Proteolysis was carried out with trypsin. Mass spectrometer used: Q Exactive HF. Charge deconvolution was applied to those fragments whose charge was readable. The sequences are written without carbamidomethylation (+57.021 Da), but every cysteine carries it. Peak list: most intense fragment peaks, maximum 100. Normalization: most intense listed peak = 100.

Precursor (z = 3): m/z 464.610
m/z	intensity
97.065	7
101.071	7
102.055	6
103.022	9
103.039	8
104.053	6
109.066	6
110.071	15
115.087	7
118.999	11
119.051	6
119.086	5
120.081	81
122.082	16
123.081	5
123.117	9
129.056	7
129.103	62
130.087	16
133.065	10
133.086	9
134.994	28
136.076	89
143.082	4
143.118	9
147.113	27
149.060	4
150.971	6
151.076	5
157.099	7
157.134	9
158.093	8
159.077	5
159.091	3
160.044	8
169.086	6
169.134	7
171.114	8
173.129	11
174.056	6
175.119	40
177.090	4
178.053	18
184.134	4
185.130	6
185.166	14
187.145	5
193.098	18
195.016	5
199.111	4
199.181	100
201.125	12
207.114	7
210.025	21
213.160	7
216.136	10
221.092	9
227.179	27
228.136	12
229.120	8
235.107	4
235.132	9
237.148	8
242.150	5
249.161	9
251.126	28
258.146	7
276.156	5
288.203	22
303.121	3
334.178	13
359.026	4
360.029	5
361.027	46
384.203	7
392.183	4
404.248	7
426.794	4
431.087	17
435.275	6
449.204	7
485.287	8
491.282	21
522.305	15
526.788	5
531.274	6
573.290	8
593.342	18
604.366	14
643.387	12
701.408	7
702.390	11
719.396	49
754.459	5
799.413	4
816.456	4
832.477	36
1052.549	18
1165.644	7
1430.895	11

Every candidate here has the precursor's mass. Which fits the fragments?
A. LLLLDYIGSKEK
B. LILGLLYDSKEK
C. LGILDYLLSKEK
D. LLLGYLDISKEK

Option D.

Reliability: 99%
Peak annotations: 102.055 [imm E], 129.103 [y1-H2O], 130.087 [y1-NH3], 136.076 [imm Y], 147.113 [y1], 199.181 [a2], 227.179 [b2], 258.146 [y2-H2O], 276.156 [y2], 334.178 [int LGY], 392.183 [int YLD], 404.248 [y3], 449.204 [int GYLD], 491.282 [y4], 526.788 [y9^2], 604.366 [y5], 719.396 [y6], 832.477 [y7], 1052.549 [y9], 1165.644 [y10]